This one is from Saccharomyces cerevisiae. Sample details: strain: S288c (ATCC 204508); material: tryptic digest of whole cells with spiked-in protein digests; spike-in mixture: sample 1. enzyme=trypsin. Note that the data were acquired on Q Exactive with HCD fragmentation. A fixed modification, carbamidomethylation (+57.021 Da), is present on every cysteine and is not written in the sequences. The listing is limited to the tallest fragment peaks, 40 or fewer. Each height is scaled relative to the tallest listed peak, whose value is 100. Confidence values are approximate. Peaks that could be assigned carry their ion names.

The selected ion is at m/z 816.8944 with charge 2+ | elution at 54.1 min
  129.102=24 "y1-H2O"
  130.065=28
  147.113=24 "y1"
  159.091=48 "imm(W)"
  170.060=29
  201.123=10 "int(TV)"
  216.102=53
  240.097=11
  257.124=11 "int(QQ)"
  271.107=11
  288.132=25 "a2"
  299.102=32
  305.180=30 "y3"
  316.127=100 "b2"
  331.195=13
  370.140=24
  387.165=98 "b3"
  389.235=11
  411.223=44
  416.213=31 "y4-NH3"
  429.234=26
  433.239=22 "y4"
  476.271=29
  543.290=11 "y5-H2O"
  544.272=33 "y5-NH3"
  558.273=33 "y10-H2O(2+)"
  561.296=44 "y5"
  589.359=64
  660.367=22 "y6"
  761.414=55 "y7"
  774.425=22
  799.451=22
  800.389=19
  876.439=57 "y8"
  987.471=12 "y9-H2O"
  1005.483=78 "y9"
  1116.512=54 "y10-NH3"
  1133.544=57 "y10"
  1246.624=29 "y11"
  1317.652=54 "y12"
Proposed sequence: WEALQEDTVQQGTK
Estimated probability: 0.99
Chemical formula: C70H109N19O26
Monoisotopic mass: 1631.7791 Da
Precursor mass error: -3.0 ppm
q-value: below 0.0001
Species: Saccharomyces cerevisiae
Precursor neutral mass: 1631.774 Da
Stretches of unproven order: W1-E2, G12-T13